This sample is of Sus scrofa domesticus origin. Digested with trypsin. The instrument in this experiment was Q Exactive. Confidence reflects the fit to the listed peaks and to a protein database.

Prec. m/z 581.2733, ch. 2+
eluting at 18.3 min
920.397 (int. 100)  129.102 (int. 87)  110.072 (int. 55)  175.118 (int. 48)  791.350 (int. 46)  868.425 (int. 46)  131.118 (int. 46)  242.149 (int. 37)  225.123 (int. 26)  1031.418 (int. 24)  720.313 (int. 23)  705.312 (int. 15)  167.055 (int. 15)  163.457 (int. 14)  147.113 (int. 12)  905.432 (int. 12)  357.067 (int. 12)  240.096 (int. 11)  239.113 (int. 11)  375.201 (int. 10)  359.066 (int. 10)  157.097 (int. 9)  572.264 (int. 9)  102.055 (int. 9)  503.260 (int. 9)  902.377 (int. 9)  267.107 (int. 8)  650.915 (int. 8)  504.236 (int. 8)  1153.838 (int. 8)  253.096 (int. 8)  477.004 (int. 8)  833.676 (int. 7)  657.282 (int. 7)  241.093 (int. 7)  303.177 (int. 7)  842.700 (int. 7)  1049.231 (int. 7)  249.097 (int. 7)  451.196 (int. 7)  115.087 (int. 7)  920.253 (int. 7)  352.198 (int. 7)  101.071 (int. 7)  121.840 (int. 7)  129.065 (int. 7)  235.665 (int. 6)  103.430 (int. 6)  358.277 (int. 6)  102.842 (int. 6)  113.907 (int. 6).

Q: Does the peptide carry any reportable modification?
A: Nope.

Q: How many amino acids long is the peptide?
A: The peptide is 10 residues long.

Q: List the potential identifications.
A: LQEASEEAER
Posterior probability: 99%
Competing matches: -

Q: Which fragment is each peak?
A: y8 (920.397) | y1 (175.118) | y7 (791.350) | b2 (242.149) | b2-NH3 (225.123) | y9-NH3 (1031.418) | y6 (720.313) | y3 (375.201) | precursor-H2O²⁺ (572.264) | imm(E) (102.055) | y8-H2O (902.377) | y4 (504.236) | imm(Q) (101.071)

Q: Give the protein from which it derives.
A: Bone marrow stromal cell antigen 2 (BST2, A0A0B8S0B3), residues 130 to 139.

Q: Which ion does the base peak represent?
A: At m/z 920.397: y8, corresponding to the last 8 residues (EASEEAER), charge 1+.

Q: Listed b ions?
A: b2.